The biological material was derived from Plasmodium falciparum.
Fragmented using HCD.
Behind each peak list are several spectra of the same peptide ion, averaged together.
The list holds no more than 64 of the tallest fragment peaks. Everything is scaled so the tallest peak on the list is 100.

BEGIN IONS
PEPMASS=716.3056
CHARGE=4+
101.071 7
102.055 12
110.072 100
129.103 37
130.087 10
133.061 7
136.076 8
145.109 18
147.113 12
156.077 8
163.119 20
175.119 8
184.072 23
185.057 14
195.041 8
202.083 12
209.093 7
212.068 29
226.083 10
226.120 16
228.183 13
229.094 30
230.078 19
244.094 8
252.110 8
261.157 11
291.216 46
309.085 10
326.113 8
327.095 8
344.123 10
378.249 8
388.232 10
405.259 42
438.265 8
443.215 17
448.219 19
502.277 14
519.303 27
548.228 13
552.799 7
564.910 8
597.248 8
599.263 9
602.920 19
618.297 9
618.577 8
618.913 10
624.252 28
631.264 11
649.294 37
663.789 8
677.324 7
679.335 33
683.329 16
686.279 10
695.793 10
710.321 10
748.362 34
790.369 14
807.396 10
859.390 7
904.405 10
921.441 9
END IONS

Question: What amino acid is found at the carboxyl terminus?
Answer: Lysine (K).

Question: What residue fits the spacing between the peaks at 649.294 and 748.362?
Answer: A difference of 99.068 is observed; it matches valine (V), residue mass 99.068.

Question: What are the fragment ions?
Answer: 291.22 [y1 +K(+144.10)]; 405.26 [y2 +N]; 519.30 [y3 +N]; 679.34 [y4 +C(+57.02)]; 807.40 [y5 +Q]; 921.44 [y6 +N]; 448.22 [b3 +(+144.10)-TSD]; 649.29 [b5 +SN]; 748.36 [b6 +V]; 443.22 [b7^2 +H]; 631.26 [b10^2 +M(+15.99)ND]; 695.79 [b11^2 +E]; 624.25 [b15^3]; 388.23 [y2-NH3]; 502.28 [y3-NH3]; 790.37 [y5-NH3]; 904.41 [y6-NH3]; 184.07 [int. SN-H2O]; 202.08 [int. SN]; 229.09 [int. NN]; 230.08 [int. ND]; 252.11 [int. HN]; 344.12 [int. NND]; 101.07 [immonium Q]; 102.06 [immonium E]; 110.07 [immonium H]; 145.11 [intact tag]

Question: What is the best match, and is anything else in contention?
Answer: {"(+144.10)-TSDSNVHM(+15.99)NDEHNNDANQC(+57.02)NNK(+144.10)": "confident"}

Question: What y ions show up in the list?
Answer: y1, y2, y3, y4, y5 and y6.

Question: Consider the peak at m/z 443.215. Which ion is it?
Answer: m/z 443.215: b7^2, the first 7 residues (TSDSNVH), charge 2+.